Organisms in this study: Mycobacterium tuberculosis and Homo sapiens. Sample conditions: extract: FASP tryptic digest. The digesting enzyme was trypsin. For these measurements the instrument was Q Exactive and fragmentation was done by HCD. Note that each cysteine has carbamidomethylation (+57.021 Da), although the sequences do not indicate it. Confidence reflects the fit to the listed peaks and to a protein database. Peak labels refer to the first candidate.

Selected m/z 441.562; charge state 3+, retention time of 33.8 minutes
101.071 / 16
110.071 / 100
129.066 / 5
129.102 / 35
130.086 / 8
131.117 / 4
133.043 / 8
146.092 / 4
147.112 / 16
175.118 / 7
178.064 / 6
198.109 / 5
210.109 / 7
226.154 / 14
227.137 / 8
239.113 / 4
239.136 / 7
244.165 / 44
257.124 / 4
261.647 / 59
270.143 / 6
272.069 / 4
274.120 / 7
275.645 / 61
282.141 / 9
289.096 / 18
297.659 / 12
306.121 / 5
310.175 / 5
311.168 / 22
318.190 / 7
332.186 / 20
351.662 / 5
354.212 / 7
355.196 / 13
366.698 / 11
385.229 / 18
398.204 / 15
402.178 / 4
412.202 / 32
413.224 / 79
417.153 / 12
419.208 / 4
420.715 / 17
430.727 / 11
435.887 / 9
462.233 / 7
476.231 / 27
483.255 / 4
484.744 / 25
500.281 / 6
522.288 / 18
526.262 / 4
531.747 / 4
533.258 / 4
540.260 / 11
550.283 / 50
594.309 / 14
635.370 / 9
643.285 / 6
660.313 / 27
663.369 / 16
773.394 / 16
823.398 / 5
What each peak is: imm(Q) at 101.07, imm(H) at 110.07, AG internal at 129.07, y1-H2O at 129.10, y1-NH3 at 130.09, imm(C(cam)) at 133.04, y1 at 147.11, b5-H2O^2 at 198.11, y2-H2O at 226.15, y2-NH3 at 227.14, y2 at 244.17, QQ internal at 257.12, LC internal at 274.12, b6^2 at 275.65, CQ internal at 289.10, b7^2 at 332.19, y3-H2O at 354.21, y3-NH3 at 355.20, a5 at 385.23, LCQ internal at 402.18, b8^2 at 412.20, b5 at 413.22, CQQ internal at 417.15, precursor-NH3^3 at 435.89, b9^2 at 476.23, y4-NH3 at 483.26, y4 at 500.28, a6 at 522.29, b10-NH3^2 at 531.75, b6-NH3 at 533.26, b10^2 at 540.26, b6 at 550.28, a7 at 635.37, y5-NH3 at 643.29, y5 at 660.31, b7 at 663.37, y6 at 773.39, b8 at 823.40
Candidate: RAAGGHLCQQPK
Certainty: near certain, 99%
PTMs: only the fixed ones | Elemental formula: C54H91N21O16S | Monoisotopic mass: 1321.6673 Da | Explained intensity: 73% | Backbone bonds with an ion: 7 of 11 | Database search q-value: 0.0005 | Protein: Mucin-5B (MUC5B, Q9HC84) | Cleavage: one end was not made by the enzyme | Residues the ladder does not order: R1-G5